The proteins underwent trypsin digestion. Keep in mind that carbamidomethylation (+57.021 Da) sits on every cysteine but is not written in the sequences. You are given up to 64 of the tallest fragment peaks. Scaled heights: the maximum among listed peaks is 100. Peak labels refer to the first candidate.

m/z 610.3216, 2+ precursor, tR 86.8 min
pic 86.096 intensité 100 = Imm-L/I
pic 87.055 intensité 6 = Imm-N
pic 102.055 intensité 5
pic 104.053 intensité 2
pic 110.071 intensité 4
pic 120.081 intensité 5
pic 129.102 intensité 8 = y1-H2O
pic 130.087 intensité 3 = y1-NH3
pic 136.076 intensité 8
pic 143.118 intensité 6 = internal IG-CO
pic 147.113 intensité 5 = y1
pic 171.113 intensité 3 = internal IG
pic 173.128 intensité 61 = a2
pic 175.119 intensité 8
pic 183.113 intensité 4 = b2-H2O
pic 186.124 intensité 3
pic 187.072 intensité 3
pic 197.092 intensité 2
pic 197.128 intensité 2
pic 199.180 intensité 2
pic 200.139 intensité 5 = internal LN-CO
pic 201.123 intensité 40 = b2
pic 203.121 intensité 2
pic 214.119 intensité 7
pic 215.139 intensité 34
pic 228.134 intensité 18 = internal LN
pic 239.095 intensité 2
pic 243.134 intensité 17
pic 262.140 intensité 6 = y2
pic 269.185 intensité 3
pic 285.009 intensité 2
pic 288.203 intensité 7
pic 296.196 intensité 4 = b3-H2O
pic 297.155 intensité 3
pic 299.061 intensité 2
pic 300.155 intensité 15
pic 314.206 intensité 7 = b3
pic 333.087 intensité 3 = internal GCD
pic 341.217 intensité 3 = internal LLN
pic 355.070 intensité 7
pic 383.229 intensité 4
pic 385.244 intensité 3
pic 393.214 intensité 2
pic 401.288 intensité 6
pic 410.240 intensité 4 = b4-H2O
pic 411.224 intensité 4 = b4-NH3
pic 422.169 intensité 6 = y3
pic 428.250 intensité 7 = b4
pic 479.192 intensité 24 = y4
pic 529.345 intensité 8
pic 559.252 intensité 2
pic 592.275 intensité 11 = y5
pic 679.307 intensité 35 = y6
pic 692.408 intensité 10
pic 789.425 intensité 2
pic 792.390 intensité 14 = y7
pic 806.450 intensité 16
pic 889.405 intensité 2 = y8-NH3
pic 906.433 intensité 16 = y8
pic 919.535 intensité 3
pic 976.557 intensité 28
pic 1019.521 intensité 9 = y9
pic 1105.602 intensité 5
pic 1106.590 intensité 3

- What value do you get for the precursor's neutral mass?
  1218.629 Da, obtained as 2 × (m/z − 1.00728).

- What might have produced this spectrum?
  SLLNISIGCDK
Match probability: 99%
Probable second peptide in the scan: LEGLNYQILR [z=2] - y1 175.119, b2 243.134, y2 288.203, b3 300.155, y3 401.288, y4 529.345, y5 692.408, y6 806.450, y7 919.535, y8 976.557, y9 1105.602